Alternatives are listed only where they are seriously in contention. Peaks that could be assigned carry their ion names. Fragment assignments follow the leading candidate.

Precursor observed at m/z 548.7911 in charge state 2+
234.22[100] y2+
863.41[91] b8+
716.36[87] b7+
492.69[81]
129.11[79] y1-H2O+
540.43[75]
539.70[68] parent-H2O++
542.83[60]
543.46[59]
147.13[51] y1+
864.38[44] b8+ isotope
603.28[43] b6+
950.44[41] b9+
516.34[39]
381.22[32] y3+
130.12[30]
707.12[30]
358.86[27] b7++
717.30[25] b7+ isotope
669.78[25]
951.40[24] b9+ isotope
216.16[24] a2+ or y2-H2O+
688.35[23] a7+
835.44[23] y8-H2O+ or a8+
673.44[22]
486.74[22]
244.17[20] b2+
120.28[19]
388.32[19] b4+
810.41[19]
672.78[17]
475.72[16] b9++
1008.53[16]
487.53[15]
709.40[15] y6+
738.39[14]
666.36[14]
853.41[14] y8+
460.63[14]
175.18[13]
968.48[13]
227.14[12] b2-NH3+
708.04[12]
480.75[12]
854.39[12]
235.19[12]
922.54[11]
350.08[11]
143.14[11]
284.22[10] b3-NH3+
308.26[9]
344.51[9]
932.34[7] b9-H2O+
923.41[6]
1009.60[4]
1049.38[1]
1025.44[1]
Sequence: SRGSTNLFSK [99%]
Modifications: none
Share of listed intensity explained: 56%
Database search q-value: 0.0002
Precursor neutral mass: 1095.568 Da

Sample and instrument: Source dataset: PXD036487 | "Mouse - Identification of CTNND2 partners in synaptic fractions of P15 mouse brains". Sampled organism(s): Mus musculus. Conditions of this sample: strain: Swiss; material: brain synaptic membrane fraction; time: postnatal day 15. Digest: trypsin. These are HCD spectra acquired on Orbitrap Fusion. Fragment m/z values are accurate only to about 0.5.